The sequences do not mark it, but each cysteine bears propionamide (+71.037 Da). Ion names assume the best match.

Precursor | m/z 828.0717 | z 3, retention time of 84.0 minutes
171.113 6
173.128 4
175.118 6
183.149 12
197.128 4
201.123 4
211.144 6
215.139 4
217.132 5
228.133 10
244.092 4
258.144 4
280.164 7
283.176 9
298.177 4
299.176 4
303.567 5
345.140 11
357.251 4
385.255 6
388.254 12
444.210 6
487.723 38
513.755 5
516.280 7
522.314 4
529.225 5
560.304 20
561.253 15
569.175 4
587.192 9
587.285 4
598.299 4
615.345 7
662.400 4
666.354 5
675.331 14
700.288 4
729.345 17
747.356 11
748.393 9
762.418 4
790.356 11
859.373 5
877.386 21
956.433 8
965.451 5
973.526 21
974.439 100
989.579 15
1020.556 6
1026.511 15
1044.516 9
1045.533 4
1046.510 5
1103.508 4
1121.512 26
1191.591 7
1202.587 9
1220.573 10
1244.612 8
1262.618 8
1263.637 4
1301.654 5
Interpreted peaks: [(388.254, "y3"), (560.304, "y5"), (675.331, "y6"), (790.356, "y7"), (877.386, "y8"), (974.439, "y9"), (487.723, "y9²⁺"), (1121.512, "y10"), (561.253, "y10²⁺"), (1220.573, "y11"), (171.113, "b2"), (228.133, "b3"), (747.356, "b8"), (1044.516, "b11"), (1191.591, "b12"), (1262.618, "b13"), (258.144, "y2-NH3"), (859.373, "y8-H2O"), (956.433, "y9-H2O"), (1103.508, "y10-H2O"), (529.225, "b6-H2O"), (729.345, "b8-H2O"), (1026.511, "b11-H2O"), (1244.612, "b13-H2O"), (173.128, "internal TV-CO"), (183.149, "internal PI-CO"), (197.128, "internal VP"), (201.123, "internal TV"), (211.144, "internal PI"), (280.164, "internal TVP-H2O"), (298.177, "internal TVP"), (516.280, "internal PISFA"), (587.192, "internal PSDDGD"), (615.345, "internal PISFAV")]
Rank 1: GLGMGMTVPISFAVFPSDDGDLQK
ID confidence: 0.99
Other possibilities: none close
Mods: none
Molecular formula: C110H172N26O35S2
Mass error: +0.5 ppm
Intensity explained: 71%
Cleavages seen: 13 of 23
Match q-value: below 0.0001
Measured neutral mass: 2481.193 Da
Stretches of unproven order: G1-L2, M4-V8, P9-S11, G20-D21, L22-K24

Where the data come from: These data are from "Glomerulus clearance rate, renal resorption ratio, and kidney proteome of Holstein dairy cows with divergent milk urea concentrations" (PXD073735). The sample derives from Bos taurus. The sample: strain: German Holstein; material: kidney cortex and medulla; medium: total mixed ration, 15% crude protein. Protease for the digest: trypsin. The instrument in this experiment was Q Exactive HF.